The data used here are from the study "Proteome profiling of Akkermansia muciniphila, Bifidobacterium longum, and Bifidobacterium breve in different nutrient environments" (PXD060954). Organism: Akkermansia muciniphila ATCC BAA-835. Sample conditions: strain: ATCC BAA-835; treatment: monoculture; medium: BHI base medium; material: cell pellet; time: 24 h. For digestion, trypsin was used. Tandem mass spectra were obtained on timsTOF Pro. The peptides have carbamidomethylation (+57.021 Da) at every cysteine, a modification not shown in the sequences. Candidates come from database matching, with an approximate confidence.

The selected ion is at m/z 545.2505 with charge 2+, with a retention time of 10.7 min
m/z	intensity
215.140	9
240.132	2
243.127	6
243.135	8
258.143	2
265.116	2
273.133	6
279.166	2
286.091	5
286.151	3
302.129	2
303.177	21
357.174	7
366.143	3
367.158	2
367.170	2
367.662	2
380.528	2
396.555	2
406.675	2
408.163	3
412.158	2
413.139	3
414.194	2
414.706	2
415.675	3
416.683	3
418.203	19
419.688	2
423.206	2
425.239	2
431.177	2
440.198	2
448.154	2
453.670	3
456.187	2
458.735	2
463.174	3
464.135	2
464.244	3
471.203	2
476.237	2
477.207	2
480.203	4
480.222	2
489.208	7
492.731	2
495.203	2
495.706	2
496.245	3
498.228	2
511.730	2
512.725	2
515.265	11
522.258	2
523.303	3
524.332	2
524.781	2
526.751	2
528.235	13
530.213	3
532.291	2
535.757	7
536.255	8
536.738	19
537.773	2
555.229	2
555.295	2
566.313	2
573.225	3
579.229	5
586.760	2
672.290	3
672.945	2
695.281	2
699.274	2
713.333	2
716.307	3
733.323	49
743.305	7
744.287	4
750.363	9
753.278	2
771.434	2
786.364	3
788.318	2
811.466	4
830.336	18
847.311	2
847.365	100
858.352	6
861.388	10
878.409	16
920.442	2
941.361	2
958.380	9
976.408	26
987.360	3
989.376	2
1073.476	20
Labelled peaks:
303.177	y2+ +QR
418.203	y3+ +D
733.323	y5+ +WE
367.170	y5++
847.365	y6+ +N
976.408	y7+ +E
243.135	b2+ +LE
357.174	b3+ +N
672.290	b5+ +WE
286.151	y2-NH3+
530.213	y4-NH3+
716.307	y5-NH3+
830.336	y6-NH3+
415.675	y6-NH3++
480.203	y7-NH3++
215.140	a2+
536.255	precursor-H2O++
536.738	precursor-NH3++
Matches:
- LENWEDQR - 99%
Chemical formula: C46H68N14O17
Bond coverage: 5 of 7
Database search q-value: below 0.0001
Species: Akkermansia muciniphila
Observed mass: 1088.486 Da
Residues the ladder does not order: W4-E5, Q7-R8